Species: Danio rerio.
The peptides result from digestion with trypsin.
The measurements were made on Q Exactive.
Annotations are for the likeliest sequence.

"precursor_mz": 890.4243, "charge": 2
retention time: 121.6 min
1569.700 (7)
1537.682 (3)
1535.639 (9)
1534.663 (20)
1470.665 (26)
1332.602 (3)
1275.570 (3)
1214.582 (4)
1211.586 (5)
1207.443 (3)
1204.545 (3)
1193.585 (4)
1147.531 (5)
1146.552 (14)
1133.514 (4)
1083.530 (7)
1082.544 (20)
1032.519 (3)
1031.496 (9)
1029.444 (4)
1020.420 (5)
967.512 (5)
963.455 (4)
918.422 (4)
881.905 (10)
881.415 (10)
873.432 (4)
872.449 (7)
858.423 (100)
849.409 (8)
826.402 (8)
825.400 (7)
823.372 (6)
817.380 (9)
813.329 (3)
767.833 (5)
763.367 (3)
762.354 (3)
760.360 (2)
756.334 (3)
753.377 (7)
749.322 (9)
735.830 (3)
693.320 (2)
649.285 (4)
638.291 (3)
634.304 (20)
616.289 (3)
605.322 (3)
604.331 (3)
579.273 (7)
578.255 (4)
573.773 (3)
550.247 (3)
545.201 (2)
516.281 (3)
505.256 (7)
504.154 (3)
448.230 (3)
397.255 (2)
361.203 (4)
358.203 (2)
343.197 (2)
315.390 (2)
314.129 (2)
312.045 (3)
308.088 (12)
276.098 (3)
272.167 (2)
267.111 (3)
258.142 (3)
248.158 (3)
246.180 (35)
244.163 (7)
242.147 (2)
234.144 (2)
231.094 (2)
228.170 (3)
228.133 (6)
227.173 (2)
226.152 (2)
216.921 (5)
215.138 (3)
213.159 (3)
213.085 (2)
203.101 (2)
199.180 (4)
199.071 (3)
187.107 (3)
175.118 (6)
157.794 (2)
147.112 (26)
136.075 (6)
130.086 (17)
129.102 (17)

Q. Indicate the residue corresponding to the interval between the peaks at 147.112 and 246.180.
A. The residue mass of valine (V) is 99.068, which matches the gap of 99.068.

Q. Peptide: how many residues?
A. It contains 16 residues.

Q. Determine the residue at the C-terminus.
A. The residue is lysine (K).

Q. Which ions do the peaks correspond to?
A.
ion	m/z
y1 +K	147.112
y2 +V	246.180
y3 +D	361.203
y4 +S	448.230
y5 +G	505.256
y6 +E	634.304
y7 +D	749.322
y9 +TI	963.455
b7	817.380
b8 +T	918.422
b9 +I	1031.496
b10 +D	1146.552
b10^2+	573.773
b11 +E	1275.570
b11^2+	638.291
b12 +G	1332.602
b14 +SD	1534.663
b14^2+	767.833
y1-18	129.102
y1-17	130.086
y2-18	228.170
y3-18	343.197
y6-18	616.289
b9-64	967.512
b10-64	1082.544
b11-64	1211.586
b14-64	1470.665
prec-64^2+	858.423
prec-18^2+	881.415
prec-17^2+	881.905

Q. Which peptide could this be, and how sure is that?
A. LGLM[+15.9949]RDDTIDEGSDVK [secure, 99%]

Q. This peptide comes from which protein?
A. Cytochrome b-c1 complex subunit 7 (uqcrb, Q4VBV1), residues 30 to 45.

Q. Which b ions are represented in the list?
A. b7, b8, b9, b10, b11, b12 and b14.

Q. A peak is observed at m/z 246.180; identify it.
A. The peak at m/z 246.180 comes from y2, that is, the last 2 residues (VK), charge 1+.

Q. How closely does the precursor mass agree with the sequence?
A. We calculate m/z 890.4251, so the error is -0.9 ppm.